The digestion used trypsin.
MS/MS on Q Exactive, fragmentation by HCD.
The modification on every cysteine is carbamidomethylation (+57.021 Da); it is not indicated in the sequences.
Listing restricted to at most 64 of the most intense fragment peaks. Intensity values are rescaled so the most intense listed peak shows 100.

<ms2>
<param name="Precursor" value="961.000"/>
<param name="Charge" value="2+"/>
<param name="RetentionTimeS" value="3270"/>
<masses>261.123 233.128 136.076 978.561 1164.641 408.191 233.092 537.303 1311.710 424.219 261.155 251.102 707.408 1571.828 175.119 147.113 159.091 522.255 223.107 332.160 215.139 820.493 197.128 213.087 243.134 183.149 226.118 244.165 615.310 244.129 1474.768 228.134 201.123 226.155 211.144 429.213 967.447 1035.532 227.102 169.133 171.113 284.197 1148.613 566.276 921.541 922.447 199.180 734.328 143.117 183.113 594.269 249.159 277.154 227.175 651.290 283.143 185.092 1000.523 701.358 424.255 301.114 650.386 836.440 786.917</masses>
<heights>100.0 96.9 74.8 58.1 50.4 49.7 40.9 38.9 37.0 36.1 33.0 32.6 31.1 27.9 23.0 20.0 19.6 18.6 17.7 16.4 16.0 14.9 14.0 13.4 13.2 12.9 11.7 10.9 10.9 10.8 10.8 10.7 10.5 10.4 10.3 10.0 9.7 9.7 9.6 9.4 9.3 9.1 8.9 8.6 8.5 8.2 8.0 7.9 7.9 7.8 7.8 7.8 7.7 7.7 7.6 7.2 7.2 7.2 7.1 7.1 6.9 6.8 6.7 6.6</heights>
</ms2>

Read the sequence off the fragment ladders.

The precursor sits at m/z 961.000 with charge 2+, so the neutral mass is 1919.985 Da.

y ladder, starting at 19.018 for water plus a proton, read from the C-terminus:
y1 147.113: +128.095 = K
y2 261.155: +114.042 = N
y3 424.219: +163.064 = Y
y4 537.303: +113.084 = L/I
y5 650.386: +113.083 = L/I
y6 707.408: +57.022 = G
y7 820.493: +113.085 = L/I
y8 921.541: +101.048 = T
y9 978.561: +57.020 = G
y10 1164.641: +186.080 = W
y11 1311.710: +147.069 = F
y12 1474.768: +163.058 = Y
y13 1571.828: +97.060 = P
Last y ion to MH+: 349.16 = an unresolved gap

So far the sequence reads [gap 349.16]PYFWGTLGLLYNK, with masses in place of the unread parts. I and L are not distinguished.

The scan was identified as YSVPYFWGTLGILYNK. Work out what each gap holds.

349.16 Da is YSV, whose residues add up to 349.164.
The whole peptide comes to 1919.982 Da, against 1919.985 measured.

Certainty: 0.99
Identified fragments:
136.08  Y immonium
143.12  internal-LG-CO
147.11  y1
159.09  W immonium
169.13  internal-VP-CO
171.11  internal-LG
197.13  internal-VP
199.18  internal-IL-CO
215.14  internal-TL
223.11  a2
227.18  internal-IL
233.09  b2-H2O
233.13  internal-PY-CO
244.13  y2-NH3
249.16  internal-LY-CO
251.10  b2
261.12  internal-PY
261.16  y2
277.15  internal-LY
284.20  internal-LGI
332.16  b3-H2O
408.19  internal-PYF
424.22  y3
429.21  b4-H2O
537.30  y4
594.27  internal-PYFW
650.39  y5
651.29  internal-PYFWG
707.41  y6
820.49  y7
921.54  y8
978.56  y9
1164.64  y10
1311.71  y11
1474.77  y12
1571.83  y13